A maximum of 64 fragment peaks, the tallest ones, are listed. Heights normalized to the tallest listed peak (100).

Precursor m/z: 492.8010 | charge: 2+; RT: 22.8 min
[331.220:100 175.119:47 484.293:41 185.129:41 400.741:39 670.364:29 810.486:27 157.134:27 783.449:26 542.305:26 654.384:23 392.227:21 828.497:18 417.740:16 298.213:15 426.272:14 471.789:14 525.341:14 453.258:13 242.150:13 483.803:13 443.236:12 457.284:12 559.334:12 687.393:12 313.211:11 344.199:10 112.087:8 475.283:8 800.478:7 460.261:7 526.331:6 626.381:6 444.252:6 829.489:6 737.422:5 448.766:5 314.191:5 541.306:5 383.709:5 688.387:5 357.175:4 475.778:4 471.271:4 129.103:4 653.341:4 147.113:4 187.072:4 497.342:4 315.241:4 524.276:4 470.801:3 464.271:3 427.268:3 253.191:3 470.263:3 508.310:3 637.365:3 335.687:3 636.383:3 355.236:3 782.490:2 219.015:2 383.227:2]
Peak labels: y1 at 175.119, y2 at 331.220, y3 at 460.261, y4 at 559.334, y5 at 687.393, y5²⁺ at 344.199, y6 at 800.478, y6²⁺ at 400.741, y7²⁺ at 457.284, b2 at 185.129, b3 at 298.213, b4 at 426.272, b5 at 525.341, b6 at 654.384, b7 at 810.486, y2-H2O at 313.211, y2-NH3 at 314.191, y3-NH3 at 443.236, y4-NH3 at 542.305, y5-NH3 at 670.364, y5-NH3²⁺ at 335.687, y6-NH3 at 783.449, y6-NH3²⁺ at 392.227, y7-NH3²⁺ at 448.766, b5-NH3 at 508.310, a2 at 157.134, a5 at 497.342, a7 at 782.490, parent-NH3²⁺ at 484.293, internal LQ at 242.150, internal LLQ at 355.236, internal QVE at 357.175, internal LQVE at 470.263, imm R-NH3 at 112.087
Leading candidate: ALLQVERR
ID confidence: secure
Runners-up: none
Modifications: none
Elemental formula: C42H77N15O12

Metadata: Fragmentation method: HCD. These are synthetic peptides, not a digest.